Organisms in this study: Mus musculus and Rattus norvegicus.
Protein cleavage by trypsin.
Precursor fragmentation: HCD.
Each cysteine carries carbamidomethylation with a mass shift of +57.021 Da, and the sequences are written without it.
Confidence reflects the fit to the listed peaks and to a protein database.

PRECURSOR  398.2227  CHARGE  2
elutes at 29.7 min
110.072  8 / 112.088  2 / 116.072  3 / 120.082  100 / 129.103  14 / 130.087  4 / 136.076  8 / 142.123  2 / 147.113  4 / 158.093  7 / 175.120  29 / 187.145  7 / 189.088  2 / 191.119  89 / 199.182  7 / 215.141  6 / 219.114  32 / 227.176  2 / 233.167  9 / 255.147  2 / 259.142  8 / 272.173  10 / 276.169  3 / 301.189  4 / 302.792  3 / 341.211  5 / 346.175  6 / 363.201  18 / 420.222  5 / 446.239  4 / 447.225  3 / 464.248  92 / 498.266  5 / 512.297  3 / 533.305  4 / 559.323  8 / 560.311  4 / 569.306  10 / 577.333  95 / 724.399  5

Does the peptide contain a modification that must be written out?
Modifications to report: none.

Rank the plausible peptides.
AFITSTR
ID confidence: 0.99

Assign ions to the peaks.
y1+ +R: 175.120
y2+ +T: 276.169
y3+ +S: 363.201
y4+ +T: 464.248
y5+ +I: 577.333
y6+ +F: 724.399
b2+ +AF: 219.114
y1-NH3+: 158.093
y2-NH3+: 259.142
y3-NH3+: 346.175
y4-H2O+: 446.239
y4-NH3+: 447.225
y5-H2O+: 559.323
y5-NH3+: 560.311
a2+: 191.119
internal-IT-CO: 187.145
internal-TS: 189.088
internal-IT: 215.141
imm(R-NH3): 112.088
imm(F): 120.082